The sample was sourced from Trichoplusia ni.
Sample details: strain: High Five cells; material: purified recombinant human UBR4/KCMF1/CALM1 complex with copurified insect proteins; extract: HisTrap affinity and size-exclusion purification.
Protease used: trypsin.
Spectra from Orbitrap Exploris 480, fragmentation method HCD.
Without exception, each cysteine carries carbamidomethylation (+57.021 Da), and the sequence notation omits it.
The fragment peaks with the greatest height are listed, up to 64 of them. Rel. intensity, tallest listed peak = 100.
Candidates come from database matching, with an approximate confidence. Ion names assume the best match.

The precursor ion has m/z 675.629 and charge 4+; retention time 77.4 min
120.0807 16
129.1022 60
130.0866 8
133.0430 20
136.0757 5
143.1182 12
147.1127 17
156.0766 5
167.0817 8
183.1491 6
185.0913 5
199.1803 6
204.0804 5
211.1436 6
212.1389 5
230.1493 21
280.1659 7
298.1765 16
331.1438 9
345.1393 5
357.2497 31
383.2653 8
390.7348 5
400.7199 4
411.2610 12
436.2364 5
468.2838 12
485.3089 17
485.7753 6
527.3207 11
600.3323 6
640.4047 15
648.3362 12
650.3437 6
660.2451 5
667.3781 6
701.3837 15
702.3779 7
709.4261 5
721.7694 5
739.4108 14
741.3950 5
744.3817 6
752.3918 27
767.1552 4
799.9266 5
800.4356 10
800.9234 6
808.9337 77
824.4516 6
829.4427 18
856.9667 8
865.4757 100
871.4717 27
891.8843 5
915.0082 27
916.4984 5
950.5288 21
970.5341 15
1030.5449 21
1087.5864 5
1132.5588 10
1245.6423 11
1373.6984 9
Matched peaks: y_1 +K at 147.11; y_3 +PI at 357.25; y_4 +Q at 485.31; y_5 +D at 600.33; y_6 +T at 701.38; y_7 +Q at 829.44; y_13++ at 752.39; y_14++ +I at 808.93; y_15++ +I at 865.48; y_16++ +V at 915.01; y_17++ +A at 950.53; y_18++ +C at 1030.54; b_2 +TK at 230.15; b_5 +PSL at 527.32; b_6 +I at 640.40; b_7 +C at 800.44; b_7++ at 400.72; b_8 +A at 871.47; b_8++ at 436.24; b_9 +V at 970.53; b_9++ at 485.78; y_1-H2O at 129.10; y_1-NH3 at 130.09; y_4-NH3 at 468.28; y_14-H2O++ at 799.93; y_15-NH3++ at 856.97; b_2-H2O at 212.14; internal PS-H2O at 167.08; internal PI-CO at 183.15; internal PS at 185.09; internal PI at 211.14; internal PSL-H2O at 280.17; internal PSL at 298.18; internal CAV at 331.14; internal QTD at 345.14; internal PSLI at 411.26; Imm-C(cam) at 133.04
Best candidate: TKPSLICAVIITRTNTTQTDQPIK
P(correct): 90%
Modified residues: only the fixed ones | Monoisotopic mass: 2698.4688 Da | Bonds covered: 14 of 23